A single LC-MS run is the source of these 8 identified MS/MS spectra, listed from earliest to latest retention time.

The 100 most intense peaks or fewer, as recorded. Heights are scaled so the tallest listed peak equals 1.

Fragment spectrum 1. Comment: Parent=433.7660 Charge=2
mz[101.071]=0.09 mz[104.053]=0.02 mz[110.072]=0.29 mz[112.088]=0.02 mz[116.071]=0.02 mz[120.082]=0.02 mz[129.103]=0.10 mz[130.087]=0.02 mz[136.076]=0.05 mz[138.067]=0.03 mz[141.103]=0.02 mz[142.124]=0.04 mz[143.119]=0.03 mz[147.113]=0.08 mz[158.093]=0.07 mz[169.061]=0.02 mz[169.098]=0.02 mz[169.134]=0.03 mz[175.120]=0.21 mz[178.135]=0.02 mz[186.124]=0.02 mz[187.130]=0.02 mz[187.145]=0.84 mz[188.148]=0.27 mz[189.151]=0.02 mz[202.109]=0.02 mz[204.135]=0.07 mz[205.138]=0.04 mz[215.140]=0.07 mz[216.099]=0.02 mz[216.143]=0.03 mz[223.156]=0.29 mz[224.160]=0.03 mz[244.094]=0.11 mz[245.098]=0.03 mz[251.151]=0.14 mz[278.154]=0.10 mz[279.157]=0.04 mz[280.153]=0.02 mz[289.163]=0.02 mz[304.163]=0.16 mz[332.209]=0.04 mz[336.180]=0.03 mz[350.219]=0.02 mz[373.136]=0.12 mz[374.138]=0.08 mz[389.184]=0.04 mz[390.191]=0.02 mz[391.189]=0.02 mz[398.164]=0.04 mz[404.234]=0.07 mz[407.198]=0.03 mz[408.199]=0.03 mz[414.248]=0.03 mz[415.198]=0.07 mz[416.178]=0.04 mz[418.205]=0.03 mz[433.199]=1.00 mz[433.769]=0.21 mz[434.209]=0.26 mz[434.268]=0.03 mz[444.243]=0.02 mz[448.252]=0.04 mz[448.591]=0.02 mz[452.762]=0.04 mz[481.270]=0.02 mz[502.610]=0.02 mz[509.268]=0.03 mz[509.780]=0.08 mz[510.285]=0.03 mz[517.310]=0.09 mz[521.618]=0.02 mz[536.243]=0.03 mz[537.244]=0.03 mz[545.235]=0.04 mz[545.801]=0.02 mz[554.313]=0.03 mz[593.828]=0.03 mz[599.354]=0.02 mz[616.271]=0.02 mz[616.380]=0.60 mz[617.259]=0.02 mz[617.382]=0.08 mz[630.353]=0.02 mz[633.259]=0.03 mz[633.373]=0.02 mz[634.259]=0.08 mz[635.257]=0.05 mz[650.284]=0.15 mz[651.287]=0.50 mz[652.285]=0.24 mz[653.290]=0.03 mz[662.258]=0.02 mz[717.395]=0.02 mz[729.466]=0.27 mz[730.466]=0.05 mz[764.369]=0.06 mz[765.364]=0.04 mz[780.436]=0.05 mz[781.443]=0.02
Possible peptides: {"HIVLQTR": "high, 98%"}
PTMs: none
Molecular formula: C38H67N13O10
Calculated monoisotopic mass: 865.5134 Da
Matched intensity: 29%
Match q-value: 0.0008
Organism: Nitratidesulfovibrio vulgaris
Residues the ladder does not order: L4-T6
Interpreted peaks:
mz,ion
101.071,immonium Q
110.072,immonium H
112.088,immonium R-NH3
158.093,y1-NH3
175.120,y1
223.156,a2
224.160,a2 iso1
251.151,b2
332.209,b3-H2O
350.219,b3
433.769,precursor^2
434.268,precursor^2 iso1
517.310,y4
599.354,y5-NH3
616.380,y5
617.382,y5 iso1
729.466,y6
730.466,y6 iso1

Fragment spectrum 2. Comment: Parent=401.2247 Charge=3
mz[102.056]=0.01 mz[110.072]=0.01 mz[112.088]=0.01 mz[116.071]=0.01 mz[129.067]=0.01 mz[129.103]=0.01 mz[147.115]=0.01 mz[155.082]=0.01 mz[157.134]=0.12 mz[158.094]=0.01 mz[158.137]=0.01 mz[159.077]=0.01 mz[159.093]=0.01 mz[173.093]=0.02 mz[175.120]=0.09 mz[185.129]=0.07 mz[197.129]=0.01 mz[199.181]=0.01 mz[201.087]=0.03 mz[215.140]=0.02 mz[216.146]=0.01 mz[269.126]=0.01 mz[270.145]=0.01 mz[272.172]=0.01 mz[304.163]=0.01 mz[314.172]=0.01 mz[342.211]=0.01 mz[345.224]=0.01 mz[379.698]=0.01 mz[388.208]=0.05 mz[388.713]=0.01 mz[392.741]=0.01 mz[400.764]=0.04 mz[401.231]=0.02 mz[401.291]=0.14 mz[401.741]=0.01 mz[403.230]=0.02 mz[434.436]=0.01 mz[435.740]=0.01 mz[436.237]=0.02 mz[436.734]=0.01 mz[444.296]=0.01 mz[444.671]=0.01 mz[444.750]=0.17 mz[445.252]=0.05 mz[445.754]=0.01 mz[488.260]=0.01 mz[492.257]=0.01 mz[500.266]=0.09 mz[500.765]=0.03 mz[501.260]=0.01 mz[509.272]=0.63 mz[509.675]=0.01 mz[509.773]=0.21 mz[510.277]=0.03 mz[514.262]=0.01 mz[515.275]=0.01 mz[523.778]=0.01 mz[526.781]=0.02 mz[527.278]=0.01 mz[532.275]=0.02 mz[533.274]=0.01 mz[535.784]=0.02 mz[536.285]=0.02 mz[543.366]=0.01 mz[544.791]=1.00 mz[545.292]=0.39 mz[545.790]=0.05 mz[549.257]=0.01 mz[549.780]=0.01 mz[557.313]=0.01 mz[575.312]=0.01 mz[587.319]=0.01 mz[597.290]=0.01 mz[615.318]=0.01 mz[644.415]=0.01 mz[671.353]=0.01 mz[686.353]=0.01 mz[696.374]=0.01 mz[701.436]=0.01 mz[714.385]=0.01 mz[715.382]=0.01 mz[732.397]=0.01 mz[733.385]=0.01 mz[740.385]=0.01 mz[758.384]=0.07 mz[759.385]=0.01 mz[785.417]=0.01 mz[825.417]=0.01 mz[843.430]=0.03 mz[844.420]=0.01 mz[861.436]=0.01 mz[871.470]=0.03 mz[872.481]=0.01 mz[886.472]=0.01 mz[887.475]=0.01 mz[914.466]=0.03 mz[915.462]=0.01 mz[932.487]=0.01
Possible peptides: {"LAEISREVER": "high, 99%"}
PTMs: none
Molecular formula: C50H88N16O18
Calculated monoisotopic mass: 1200.6463 Da
Matched intensity: 84%
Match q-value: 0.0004
Organism: Nitratidesulfovibrio vulgaris
Residues the ladder does not order: S5-R6
Interpreted peaks:
mz,ion
102.056,immonium E
112.088,immonium R-NH3
157.134,a2
158.094,y1-NH3
158.137,a2 iso1
173.093,int(AE-CO)
175.120,y1
185.129,b2
201.087,int(AE)
304.163,y2
314.172,b3
379.698,y6-NH3^2
388.208,y6^2
388.713,y6^2 iso1
403.230,y3
435.740,y7-H2O^2
436.237,y7-NH3^2
444.750,y7^2
445.252,y7^2 iso1
445.754,y7^2 iso2
500.266,y8-H2O^2
500.765,y8-H2O^2 iso1
509.272,y8^2
509.773,y8^2 iso1
510.277,y8^2 iso2
514.262,y4-H2O
532.275,y4
533.274,y4 iso1
535.784,y9-H2O^2
536.285,y9-H2O^2 iso1
544.791,y9^2
545.292,y9^2 iso1
545.790,y9^2 iso2
671.353,y5-NH3
758.384,y6-NH3
759.385,y6-NH3 iso1
871.470,y7-NH3

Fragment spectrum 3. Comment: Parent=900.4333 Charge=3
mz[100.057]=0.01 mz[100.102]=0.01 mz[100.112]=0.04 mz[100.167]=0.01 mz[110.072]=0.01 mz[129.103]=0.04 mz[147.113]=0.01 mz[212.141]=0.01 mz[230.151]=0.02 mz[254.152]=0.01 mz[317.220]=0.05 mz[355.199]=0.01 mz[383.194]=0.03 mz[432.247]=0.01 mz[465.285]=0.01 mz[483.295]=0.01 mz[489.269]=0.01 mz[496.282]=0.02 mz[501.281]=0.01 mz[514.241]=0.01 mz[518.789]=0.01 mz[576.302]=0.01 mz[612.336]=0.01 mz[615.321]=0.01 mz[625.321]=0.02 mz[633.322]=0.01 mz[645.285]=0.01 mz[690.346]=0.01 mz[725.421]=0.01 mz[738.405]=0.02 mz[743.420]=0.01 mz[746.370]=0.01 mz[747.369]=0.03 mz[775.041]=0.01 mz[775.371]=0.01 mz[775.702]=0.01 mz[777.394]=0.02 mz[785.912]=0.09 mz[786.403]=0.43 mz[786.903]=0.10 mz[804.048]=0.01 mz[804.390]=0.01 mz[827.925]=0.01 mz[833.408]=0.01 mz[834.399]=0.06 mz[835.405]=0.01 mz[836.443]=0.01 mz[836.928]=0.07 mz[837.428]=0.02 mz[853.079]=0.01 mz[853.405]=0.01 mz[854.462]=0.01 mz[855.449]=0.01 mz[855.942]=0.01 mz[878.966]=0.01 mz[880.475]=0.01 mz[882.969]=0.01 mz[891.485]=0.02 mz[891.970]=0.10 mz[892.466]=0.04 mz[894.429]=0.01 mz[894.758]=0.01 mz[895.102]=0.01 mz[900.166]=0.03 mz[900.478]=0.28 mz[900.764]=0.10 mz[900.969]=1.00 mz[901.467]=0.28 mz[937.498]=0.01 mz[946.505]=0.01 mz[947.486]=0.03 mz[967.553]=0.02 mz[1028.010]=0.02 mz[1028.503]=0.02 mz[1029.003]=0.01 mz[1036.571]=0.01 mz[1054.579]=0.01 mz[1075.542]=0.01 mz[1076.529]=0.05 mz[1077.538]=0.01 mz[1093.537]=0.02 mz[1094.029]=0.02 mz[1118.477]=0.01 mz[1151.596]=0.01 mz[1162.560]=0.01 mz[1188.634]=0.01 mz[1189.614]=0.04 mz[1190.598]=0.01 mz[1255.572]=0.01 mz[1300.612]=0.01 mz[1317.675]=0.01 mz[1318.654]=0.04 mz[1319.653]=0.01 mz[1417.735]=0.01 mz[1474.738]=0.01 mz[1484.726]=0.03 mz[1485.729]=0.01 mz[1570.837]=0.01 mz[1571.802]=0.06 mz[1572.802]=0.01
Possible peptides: {"AAFSHMTEDGAVTMVDVGHKNPTQR": "fairly high, 90%"}
PTMs: none
Molecular formula: C113H179N35O38S2
Calculated monoisotopic mass: 2698.2592 Da
Matched intensity: 6%
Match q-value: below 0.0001
Organism: Nitratidesulfovibrio vulgaris
Residues the ladder does not order: S4-H5, T7-D9, G10-A11, V12-V15, P22-R25
Interpreted peaks:
mz,ion
110.072,immonium H
501.281,y4
514.241,b5
518.789,y9^2
576.302,y10^2
615.321,y5
645.285,b6
725.421,y6-H2O
743.420,y6
804.048,y22^3
853.079,y23^3
855.449,y16^2
880.475,y7
894.429,precursor-H2O^3
894.758,precursor-H2O^3 iso1
937.498,y8
1028.010,y19^2
1028.503,y19^2 iso1
1029.003,y19^2 iso2
1036.571,y9
1093.537,y20^2
1118.477,b11
1151.596,y10
Apparently also in the isolation window: KTPGVEIEISGGGSGNGIK (2+, m/z 900.48): y1 147.113, b2 230.151, y3 317.220, b5 483.295, b6 612.336, b8 854.462, y11 946.505, b9 967.553, b10 1054.579, y12 1075.542, y13 1188.634, y14 1317.675

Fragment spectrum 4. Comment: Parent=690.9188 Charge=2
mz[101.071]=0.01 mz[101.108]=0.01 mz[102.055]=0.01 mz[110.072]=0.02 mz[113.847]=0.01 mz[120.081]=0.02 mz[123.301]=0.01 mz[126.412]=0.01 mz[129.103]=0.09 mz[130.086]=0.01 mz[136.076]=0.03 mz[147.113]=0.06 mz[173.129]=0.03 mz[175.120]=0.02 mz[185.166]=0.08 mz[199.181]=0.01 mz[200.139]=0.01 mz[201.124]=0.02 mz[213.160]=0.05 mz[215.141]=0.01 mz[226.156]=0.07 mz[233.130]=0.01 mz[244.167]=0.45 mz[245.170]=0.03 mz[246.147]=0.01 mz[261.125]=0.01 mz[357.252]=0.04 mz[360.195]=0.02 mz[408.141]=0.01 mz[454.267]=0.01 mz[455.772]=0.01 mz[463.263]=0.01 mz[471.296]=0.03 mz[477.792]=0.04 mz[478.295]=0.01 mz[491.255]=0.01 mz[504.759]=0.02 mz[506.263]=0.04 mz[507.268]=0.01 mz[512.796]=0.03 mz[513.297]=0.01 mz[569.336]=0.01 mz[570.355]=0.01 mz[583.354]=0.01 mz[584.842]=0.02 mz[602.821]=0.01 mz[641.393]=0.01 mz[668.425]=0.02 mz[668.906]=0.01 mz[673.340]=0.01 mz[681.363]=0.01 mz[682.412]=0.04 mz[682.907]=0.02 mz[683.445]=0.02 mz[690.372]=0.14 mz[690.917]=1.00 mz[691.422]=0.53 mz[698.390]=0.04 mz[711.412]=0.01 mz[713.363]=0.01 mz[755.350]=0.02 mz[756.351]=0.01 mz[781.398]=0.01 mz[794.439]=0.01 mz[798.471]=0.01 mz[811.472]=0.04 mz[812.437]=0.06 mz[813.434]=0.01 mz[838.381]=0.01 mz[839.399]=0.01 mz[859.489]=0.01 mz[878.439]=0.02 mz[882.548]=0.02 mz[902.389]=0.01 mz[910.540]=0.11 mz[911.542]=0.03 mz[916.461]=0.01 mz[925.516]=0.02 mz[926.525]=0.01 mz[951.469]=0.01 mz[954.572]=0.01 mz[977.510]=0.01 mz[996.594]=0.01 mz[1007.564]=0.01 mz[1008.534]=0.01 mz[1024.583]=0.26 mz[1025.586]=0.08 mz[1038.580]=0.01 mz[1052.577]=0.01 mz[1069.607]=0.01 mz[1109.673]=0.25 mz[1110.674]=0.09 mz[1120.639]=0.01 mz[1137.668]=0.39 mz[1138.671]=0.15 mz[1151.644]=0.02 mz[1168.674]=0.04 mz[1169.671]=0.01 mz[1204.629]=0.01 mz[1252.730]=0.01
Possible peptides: {"VIVDRDLVNLPK": "high, 99%"}
PTMs: none
Molecular formula: C62H109N17O18
Calculated monoisotopic mass: 1379.8136 Da
Matched intensity: 83%
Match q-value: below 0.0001
Organism: Methanococcus maripaludis
Residues the ladder does not order: V1-I2
Interpreted peaks:
mz,ion
101.108,immonium K
129.103,y1-H2O
130.086,y1-NH3
147.113,y1
185.166,a2
213.160,b2
226.156,y2-H2O
244.167,y2
245.170,y2 iso1
357.252,y3
454.267,y4-NH3
455.772,b8^2
471.296,y4
477.792,y8^2
478.295,y8^2 iso1
512.796,b9^2
513.297,b9^2 iso1
569.336,b10^2
570.355,y5
583.354,b5
584.842,y10^2
681.363,b6-NH3
682.412,precursor-NH3^2
683.445,y6
690.917,precursor^2
691.422,precursor^2 iso1
698.390,b6
794.439,b7-NH3
798.471,y7
811.472,b7
882.548,a8
910.540,b8
911.542,b8 iso1
954.572,y8
996.594,a9
1007.564,b9-NH3
1024.583,b9
1025.586,b9 iso1
1052.577,y9-NH3
1069.607,y9
1109.673,a10
1110.674,a10 iso1
1120.639,b10-NH3
1137.668,b10
1138.671,b10 iso1
1151.644,y10-NH3
1168.674,y10
1169.671,y10 iso1

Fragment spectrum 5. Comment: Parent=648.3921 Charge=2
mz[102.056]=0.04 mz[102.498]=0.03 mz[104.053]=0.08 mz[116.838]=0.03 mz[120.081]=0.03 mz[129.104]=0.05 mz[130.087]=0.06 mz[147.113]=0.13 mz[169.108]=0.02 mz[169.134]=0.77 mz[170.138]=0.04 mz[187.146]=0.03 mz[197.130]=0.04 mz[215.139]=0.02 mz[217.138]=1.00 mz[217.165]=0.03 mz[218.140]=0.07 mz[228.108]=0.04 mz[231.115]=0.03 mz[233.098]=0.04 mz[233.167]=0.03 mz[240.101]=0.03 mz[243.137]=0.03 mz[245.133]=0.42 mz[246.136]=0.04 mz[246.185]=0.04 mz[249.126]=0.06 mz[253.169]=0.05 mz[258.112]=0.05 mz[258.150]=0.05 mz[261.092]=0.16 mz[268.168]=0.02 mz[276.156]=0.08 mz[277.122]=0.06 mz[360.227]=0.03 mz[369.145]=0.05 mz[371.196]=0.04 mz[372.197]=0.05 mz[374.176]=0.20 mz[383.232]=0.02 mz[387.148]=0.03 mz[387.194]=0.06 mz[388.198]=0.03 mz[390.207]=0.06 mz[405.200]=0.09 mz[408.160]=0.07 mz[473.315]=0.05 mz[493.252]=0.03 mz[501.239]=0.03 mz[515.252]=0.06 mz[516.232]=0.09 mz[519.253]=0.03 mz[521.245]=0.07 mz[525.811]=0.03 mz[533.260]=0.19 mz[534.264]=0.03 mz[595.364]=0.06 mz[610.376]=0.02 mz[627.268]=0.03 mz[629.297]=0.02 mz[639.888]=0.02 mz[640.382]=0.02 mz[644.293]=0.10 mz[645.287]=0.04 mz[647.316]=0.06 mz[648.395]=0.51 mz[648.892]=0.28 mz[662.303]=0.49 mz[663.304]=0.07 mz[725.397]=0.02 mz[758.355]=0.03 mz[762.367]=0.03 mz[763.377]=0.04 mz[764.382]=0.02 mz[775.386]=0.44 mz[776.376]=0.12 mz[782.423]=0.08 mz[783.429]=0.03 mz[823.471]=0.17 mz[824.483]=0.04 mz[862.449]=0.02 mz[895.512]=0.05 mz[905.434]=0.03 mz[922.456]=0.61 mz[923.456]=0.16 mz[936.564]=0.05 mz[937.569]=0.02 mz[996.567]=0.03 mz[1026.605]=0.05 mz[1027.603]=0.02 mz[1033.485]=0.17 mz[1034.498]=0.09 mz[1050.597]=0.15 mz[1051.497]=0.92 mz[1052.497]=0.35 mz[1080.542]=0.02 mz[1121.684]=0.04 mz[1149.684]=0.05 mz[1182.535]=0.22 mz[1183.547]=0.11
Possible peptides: {"IRPLDLDLNVK": "fairly high, 90%"}
PTMs: none
Molecular formula: C58H102N16O17
Calculated monoisotopic mass: 1294.7609 Da
Matched intensity: 17%
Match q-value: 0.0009
Organism: Nitratidesulfovibrio vulgaris
Residues the ladder does not order: I1-R2, P3-D5, L6-D7
Interpreted peaks:
mz,ion
129.104,y1-H2O
130.087,y1-NH3
147.113,y1
246.185,y2
253.169,b2-NH3
360.227,y3
473.315,y4
525.811,b9^2
595.364,b5
639.888,precursor-NH3^2
648.395,precursor^2
648.892,precursor^2 iso1
823.471,b7
936.564,b8
937.569,b8 iso1
1026.605,y9
1027.603,y9 iso1
1050.597,b9
1121.684,a10
1149.684,b10
Apparently also in the isolation window: LMEFIEQEEK (2+, m/z 648.32): b2 245.133, y2 276.156, b3 374.176, y3 405.200, b4 521.245, y4 533.260, y5 662.303, b6 763.377, y7 922.456

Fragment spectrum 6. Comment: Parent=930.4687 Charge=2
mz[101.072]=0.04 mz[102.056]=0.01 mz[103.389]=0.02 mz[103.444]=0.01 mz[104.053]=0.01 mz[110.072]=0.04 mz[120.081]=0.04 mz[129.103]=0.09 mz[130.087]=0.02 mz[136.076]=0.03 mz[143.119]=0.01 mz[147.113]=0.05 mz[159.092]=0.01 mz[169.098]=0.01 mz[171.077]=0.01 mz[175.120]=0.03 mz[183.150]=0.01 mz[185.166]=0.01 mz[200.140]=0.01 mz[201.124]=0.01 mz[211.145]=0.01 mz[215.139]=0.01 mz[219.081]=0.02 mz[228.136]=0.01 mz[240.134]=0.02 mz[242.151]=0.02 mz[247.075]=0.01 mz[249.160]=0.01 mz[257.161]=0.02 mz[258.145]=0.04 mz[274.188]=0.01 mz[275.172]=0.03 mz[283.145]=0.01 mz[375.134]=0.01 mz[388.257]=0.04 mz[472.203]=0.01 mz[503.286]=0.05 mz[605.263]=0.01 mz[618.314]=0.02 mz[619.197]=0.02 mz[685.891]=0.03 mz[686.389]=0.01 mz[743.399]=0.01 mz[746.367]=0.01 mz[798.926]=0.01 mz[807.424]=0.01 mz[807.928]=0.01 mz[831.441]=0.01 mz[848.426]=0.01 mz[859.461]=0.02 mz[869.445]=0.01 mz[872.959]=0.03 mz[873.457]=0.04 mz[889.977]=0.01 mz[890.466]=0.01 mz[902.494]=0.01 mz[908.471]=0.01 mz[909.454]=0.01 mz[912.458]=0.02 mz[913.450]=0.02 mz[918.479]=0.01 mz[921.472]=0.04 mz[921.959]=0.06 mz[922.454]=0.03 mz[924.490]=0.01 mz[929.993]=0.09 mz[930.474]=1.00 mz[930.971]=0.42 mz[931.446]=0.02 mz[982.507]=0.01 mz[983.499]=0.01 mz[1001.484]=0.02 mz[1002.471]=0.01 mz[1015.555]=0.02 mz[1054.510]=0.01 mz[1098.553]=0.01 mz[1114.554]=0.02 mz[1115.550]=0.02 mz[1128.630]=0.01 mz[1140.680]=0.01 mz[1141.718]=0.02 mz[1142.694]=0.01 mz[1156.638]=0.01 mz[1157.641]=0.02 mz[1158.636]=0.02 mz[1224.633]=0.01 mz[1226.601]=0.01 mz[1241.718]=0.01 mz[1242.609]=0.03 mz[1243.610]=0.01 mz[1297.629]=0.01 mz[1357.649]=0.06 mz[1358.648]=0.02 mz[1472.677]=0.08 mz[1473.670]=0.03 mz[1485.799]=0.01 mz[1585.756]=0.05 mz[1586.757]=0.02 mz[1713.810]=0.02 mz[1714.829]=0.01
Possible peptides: {"DMQDELLRLQDDLQK": "high, 99%"}
PTMs: none
Molecular formula: C77H130N22O29S
Calculated monoisotopic mass: 1858.9095 Da
Matched intensity: 37%
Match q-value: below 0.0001
Organism: Nitratidesulfovibrio vulgaris
Residues the ladder does not order: none
Interpreted peaks:
mz,ion
101.072,immonium Q
102.056,immonium E
104.053,immonium M
129.103,y1-H2O
130.087,y1-NH3
147.113,y1
219.081,a2
242.151,int(LQ)
247.075,b2
257.161,y2-H2O
258.145,y2-NH3
275.172,y2
375.134,b3
388.257,y3
472.203,int(LQDD)
503.286,y4
618.314,y5
619.197,b5
685.891,y11^2
686.389,y11^2 iso1
743.399,y12^2
746.367,y6
798.926,y13-NH3^2
807.424,y13^2
807.928,y13^2 iso1
859.461,y7
872.959,y14^2
873.457,y14^2 iso1
921.472,precursor-H2O^2
921.959,precursor-NH3^2
922.454,precursor-NH3^2 iso1
1001.484,b8
1015.555,y8
1114.554,b9
1115.550,b9 iso1
1128.630,y9
1241.718,y10
1242.609,b10
1243.610,b10 iso1
1357.649,b11
1358.648,b11 iso1
1472.677,b12
1473.670,b12 iso1
1485.799,y12
1585.756,b13
1586.757,b13 iso1
1713.810,b14

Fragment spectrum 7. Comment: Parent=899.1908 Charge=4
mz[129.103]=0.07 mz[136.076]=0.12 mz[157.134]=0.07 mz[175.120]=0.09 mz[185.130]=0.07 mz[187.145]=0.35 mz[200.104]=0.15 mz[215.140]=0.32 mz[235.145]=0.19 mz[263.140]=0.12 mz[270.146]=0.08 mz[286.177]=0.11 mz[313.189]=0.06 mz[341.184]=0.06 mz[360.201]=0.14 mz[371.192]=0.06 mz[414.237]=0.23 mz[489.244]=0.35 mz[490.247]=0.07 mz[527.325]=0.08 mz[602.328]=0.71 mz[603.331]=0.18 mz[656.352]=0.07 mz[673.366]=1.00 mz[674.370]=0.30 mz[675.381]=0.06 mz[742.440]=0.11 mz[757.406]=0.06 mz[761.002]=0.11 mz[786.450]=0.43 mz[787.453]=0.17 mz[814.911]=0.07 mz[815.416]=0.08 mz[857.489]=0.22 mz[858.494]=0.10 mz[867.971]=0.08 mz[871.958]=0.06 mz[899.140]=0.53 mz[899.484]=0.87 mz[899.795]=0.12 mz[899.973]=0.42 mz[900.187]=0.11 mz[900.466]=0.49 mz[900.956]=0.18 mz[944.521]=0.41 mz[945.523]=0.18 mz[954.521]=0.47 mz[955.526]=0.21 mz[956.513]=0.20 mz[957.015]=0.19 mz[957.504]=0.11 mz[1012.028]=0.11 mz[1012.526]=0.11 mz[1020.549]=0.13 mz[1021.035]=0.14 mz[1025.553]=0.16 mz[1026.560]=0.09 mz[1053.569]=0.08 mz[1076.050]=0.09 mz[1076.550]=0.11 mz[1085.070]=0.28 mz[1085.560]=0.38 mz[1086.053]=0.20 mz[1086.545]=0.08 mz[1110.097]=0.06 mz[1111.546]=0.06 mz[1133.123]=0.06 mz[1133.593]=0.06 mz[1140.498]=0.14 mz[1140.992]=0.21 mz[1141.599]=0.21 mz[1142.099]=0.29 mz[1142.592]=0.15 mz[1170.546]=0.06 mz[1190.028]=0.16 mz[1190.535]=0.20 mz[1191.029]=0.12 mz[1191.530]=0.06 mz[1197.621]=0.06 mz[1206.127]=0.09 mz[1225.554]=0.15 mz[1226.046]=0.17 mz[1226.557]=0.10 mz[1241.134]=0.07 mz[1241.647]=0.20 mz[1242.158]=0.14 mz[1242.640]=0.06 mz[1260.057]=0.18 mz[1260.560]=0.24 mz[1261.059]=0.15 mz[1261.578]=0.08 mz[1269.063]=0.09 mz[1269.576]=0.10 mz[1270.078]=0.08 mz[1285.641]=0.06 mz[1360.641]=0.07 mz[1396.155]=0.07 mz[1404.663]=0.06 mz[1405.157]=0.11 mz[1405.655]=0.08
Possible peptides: {"VYSATERDFTNEEEDFM(+15.99)KAVASISAIAIENAR": "high, 99%"}
PTMs: oxidation on M17
Molecular formula: C154H241N41O56S
Calculated monoisotopic mass: 3592.6992 Da
Matched intensity: 41%
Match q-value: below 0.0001
Organism: Nitratidesulfovibrio vulgaris
Residues the ladder does not order: V1-Y2, S3-T10, N11-A19, N30-A31
Interpreted peaks:
mz,ion
136.076,immonium Y
157.134,int(AI-CO)
175.120,y1
185.130,int(AI)
235.145,a2
263.140,b2
360.201,y3
489.244,y4
490.247,y4 iso1
602.328,y5
603.331,y5 iso1
673.366,y6
674.370,y6 iso1
786.450,y7
787.453,y7 iso1
857.489,y8
858.494,y8 iso1
944.521,y9
945.523,y9 iso1
1140.498,b19^2
1140.992,b19^2 iso1
1170.546,b10
1190.028,b20^2
1190.535,b20^2 iso1
1191.029,b20^2 iso2
1191.530,b20^2 iso3
1225.554,b21^2
1226.046,b21^2 iso1
1226.557,b21^2 iso2
1260.057,b22-H2O^2
1260.560,b22-H2O^2 iso1
1261.059,b22-H2O^2 iso2
1269.063,b22^2
1269.576,b22^2 iso1
1270.078,b22^2 iso2
Apparently also in the isolation window: TLAQIEQLGLDIDM(+15.99)LAPDHGLIFR (3+, m/z 899.15): b2 215.140, b3 286.177, b4 414.237, b5 527.325, y6 742.440, y8 954.521, y9 1025.553

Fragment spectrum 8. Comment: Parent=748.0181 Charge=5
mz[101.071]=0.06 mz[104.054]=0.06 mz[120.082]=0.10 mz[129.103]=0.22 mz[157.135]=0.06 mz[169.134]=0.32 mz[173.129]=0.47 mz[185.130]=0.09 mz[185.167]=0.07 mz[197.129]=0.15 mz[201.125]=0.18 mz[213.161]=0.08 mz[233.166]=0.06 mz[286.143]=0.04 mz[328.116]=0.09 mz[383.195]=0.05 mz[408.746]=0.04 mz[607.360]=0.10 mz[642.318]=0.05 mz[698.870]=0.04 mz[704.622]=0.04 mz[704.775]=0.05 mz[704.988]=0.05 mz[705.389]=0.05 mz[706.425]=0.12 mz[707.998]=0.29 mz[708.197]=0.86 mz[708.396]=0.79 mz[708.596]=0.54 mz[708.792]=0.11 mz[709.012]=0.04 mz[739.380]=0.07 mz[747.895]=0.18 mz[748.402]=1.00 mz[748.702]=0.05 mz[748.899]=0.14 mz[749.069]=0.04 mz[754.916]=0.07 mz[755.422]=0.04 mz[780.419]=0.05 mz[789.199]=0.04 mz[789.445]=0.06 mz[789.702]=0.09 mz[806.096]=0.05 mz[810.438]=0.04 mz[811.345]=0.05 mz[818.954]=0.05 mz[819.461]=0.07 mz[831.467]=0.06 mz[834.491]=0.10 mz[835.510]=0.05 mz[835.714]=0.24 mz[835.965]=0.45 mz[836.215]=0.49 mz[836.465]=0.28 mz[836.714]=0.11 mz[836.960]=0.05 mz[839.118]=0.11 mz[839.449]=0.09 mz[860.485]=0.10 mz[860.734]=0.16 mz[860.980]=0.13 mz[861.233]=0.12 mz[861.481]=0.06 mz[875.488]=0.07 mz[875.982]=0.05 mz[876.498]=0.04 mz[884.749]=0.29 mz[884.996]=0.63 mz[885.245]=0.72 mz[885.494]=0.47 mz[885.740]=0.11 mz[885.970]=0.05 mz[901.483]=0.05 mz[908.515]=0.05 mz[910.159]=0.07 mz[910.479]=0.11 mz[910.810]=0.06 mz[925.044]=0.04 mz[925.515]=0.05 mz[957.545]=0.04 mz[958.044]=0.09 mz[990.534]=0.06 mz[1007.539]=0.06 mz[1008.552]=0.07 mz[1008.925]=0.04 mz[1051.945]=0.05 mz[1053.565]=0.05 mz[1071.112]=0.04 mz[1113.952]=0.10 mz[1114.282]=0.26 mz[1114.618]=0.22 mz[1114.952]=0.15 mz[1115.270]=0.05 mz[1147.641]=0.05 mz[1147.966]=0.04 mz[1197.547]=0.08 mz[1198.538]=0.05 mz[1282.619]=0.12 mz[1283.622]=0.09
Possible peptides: {"TVPVGEMAVNISRELYKVIQVMTSGAKQVATLFR": "fairly high, 90%"}
PTMs: none
Molecular formula: C166H279N45O48S2
Calculated monoisotopic mass: 3735.0216 Da
Matched intensity: 34%
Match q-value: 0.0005
Organism: Nitratidesulfovibrio vulgaris
Residues the ladder does not order: T1-V2, P3-V4, G5-K17, M22-K27, A30-R34
Interpreted peaks:
mz,ion
101.071,immonium Q
104.054,immonium M
120.082,immonium F
173.129,a2
201.125,b2
408.746,y7-H2O^2
607.360,y5
705.389,y13^2
706.425,y6
707.998,y32^5
708.197,y32^5 iso1
708.396,y32^5 iso2
708.596,y32^5 iso3
754.916,y14^2
755.422,y14^2 iso1
810.438,y15-NH3^2
818.954,y15^2
819.461,y15^2 iso1
834.491,y7
875.488,y16^2
875.982,y16^2 iso1
925.044,y17^2
1113.952,y30^3
1114.282,y30^3 iso1
1114.618,y30^3 iso2
1114.952,y30^3 iso3

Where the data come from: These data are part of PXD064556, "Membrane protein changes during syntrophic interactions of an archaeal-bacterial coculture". Organisms in this study: Nitratidesulfovibrio vulgaris str. Hildenborough and Methanococcus maripaludis S2. Sample details: material: whole cells; medium: CCMA medium, anaerobic, 37 °C; time: stationary phase. Protein digestion was performed with trypsin. The peptide ions were fragmented by HCD; the mass spectrometer was Orbitrap Exploris 480.